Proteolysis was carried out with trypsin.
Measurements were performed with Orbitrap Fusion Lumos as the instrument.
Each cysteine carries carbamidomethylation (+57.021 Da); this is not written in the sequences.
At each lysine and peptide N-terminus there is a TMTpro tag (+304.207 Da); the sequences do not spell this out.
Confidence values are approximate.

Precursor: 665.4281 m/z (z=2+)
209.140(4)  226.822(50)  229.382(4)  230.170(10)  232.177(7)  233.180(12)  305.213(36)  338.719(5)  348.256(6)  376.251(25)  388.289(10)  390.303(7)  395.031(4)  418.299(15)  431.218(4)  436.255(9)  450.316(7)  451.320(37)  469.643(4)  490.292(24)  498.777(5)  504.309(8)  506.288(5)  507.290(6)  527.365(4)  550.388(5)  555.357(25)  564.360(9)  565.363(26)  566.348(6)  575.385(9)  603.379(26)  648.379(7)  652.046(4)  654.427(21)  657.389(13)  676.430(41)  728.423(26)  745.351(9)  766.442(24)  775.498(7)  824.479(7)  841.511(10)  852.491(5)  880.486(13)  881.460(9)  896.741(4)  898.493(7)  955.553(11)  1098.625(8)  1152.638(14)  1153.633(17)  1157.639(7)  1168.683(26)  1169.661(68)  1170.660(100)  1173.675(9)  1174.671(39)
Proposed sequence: IHVPAGK [0.70]
Precursor neutral mass: 1328.842 Da
Fragment ions: 305.213: intact tag | 338.719: y4 2+ | 390.303: a1 | 418.299: b1 | 451.320: y1 | 527.365: a2 | 555.357: b2 | 654.427: b3 | 676.430: y4 | 775.498: y5